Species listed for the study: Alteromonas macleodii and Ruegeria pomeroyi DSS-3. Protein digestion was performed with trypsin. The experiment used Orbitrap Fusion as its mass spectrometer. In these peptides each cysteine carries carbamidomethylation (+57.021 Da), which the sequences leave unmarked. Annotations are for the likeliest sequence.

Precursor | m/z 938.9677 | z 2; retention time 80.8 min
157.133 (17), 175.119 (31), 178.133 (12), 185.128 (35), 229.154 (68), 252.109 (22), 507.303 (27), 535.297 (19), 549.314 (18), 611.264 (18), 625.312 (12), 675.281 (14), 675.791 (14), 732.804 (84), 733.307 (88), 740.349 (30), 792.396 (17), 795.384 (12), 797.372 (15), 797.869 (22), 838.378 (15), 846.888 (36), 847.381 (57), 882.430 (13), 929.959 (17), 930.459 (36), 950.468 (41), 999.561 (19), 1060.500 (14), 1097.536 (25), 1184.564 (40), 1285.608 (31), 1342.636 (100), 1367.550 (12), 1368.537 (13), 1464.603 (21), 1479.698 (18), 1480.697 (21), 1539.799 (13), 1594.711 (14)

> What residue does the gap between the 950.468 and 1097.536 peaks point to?
The distance between the peaks is 147.068, which fits the residue mass of phenylalanine (F), 147.068.

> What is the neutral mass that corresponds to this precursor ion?
In daltons, 1875.921, from (m/z − 1.00728) × 2.

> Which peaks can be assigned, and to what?
175.119	y1 +R
549.314	y4 +NFL
792.396	y7 +GGE
950.468	y9 +GT
1097.536	y10 +F
1184.564	y11 +S
1285.608	y12 +T
1342.636	y13 +G
1479.698	y14 +H
740.349	y14++
797.372	y15++ +N
882.430	y17++ +AV
185.128	b2 +IA
535.297	b5 +VNH
157.133	a2
507.303	a5
929.959	parent-H2O++
930.459	parent-NH3++
252.109	int NH
797.869	y15++ isotope
1480.697	y14 isotope

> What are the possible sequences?
IAVNHGTSFGTGGENFLR
Match confidence: 99%

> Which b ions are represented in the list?
b2 and b5.